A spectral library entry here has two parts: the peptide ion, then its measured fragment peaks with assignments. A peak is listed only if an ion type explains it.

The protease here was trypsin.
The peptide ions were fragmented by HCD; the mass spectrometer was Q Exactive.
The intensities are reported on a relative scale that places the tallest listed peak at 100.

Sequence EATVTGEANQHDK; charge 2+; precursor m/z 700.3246
110.07 6 "H immonium" / 147.11 6 "y_1" / 173.09 24 "a_2" / 173.13 36 "int(TV-CO)" / 183.08 17 "b_2-H2O" / 201.09 32 "b_2" / 201.12 22 "int(TV)" / 253.09 10 "int(HD)" / 262.14 12 "y_2" / 284.12 61 "b_3-H2O"
302.13 32 "b_3" / 302.17 7 "int(TVT)" / 373.21 6 "int(ATVT)" / 383.19 18 "b_4-H2O" / 399.20 31 "y_3" / 484.24 11 "b_5-H2O" / 500.22 18 "y_9++" / 510.23 8 "y_4-NH3" / 527.26 8 "y_4" / 641.30 13 "y_5"
712.34 30 "y_6" / 841.38 12 "y_7" / 881.38 8 "y_8-NH3" / 898.40 69 "y_8" / 981.44 9 "y_9-H2O" / 982.43 13 "y_9-NH3" / 999.45 100 "y_9" / 1098.52 16 "y_10" / 1199.56 7 "y_11"
Confidence in the match: secure

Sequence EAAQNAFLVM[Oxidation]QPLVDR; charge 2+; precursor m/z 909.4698
120.08 22 "F immonium" / 173.09 16 "a_2" / 175.12 80 "y_1" / 200.10 50 "int(AQ)" / 201.09 34 "b_2" / 226.12 25 "int(QP)" / 243.11 20 "int(QN)" / 254.11 30 "b_3-H2O" / 271.14 26 "int(AAQ)" / 272.12 17 "b_3"
290.15 51 "y_2" / 314.14 34 "int(AQN)" / 333.15 14 "int(NAF)" / 385.18 17 "int(AAQN)" / 389.21 23 "y_3" / 496.21 22 "b_5-H2O" / 497.20 42 "b_5-NH3" / 514.22 15 "b_5" / 567.25 76 "b_6-H2O" / 585.26 17 "b_6"
599.35 100 "y_5" / 715.30 14 "b_7-NH3" / 727.41 36 "y_6" / 810.45 54 "y_7-CH4SO" / 874.44 78 "y_7" / 973.51 82 "y_8" / 1022.60 82 "y_9-CH4SO" / 1086.59 76 "y_9" / 1169.67 84 "y_10-CH4SO" / 1233.67 75 "y_10"
1240.70 40 "y_11-CH4SO" / 1304.70 24 "y_11" / 1354.75 35 "y_12-CH4SO" / 1418.75 29 "y_12"
Confidence in the match: secure

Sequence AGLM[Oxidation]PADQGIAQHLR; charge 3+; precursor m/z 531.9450
110.07 10 "H immonium" / 129.07 9 "b_2" / 141.10 31 "int(PA-CO)" / 143.12 11 "int(GL-CO)" / 169.10 20 "int(PA)" / 171.11 12 "int(GL)" / 175.12 51 "y_1" / 214.15 9 "a_3" / 242.15 87 "b_3" / 261.13 11 "int(LM[Oxidation])"
284.12 41 "int(PAD)" / 288.20 19 "y_2" / 312.68 14 "y_5++" / 389.18 20 "b_4" / 412.18 13 "int(PADQ)" / 425.26 31 "y_3" / 453.25 19 "y_8-NH3++" / 519.28 12 "y_9++" / 553.32 30 "y_4" / 554.80 11 "y_10++"
594.81 8 "y_11-NH3++" / 603.32 51 "y_11++" / 607.33 9 "y_5-NH3" / 624.36 100 "y_5" / 737.45 19 "y_6" / 793.38 11 "b_9-CH4SO" / 794.46 51 "y_7" / 905.48 16 "y_8-NH3" / 922.52 27 "y_8" / 1037.55 28 "y_9"
1108.59 17 "y_10"
Confidence in the match: secure